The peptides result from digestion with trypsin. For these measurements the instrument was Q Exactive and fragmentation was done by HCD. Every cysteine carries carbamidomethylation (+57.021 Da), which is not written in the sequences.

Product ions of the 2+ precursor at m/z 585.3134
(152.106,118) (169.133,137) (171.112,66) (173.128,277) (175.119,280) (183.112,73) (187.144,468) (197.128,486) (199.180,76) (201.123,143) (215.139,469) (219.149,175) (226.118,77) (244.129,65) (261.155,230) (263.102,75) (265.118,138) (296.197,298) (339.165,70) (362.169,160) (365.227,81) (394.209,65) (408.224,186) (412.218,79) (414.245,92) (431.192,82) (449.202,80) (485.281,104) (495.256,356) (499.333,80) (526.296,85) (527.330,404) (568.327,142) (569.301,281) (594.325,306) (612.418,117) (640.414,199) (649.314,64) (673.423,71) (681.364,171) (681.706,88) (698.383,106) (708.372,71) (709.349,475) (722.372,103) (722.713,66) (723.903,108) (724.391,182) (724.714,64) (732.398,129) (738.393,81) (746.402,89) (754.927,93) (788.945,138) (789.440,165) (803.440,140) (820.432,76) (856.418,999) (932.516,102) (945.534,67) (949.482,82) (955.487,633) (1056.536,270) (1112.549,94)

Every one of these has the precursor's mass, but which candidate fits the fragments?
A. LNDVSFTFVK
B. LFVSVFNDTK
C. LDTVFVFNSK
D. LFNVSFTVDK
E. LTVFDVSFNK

Option E.

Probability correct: 99%
Peak annotations: 261.155 y2 | 408.224 y3 | 495.256 y4 | 594.325 y5 | 709.349 y6 | 856.418 y7 | 955.487 y8 | 1056.536 y9 | 215.139 b2 | 244.129 y2-NH3 | 197.128 b2-H2O | 296.197 b3-H2O | 187.144 a2 | 173.128 int. TV-CO | 183.112 int. TV-H2O | 201.123 int. TV | 263.102 int. FD | 362.169 int. VFD | 449.202 int. FDVS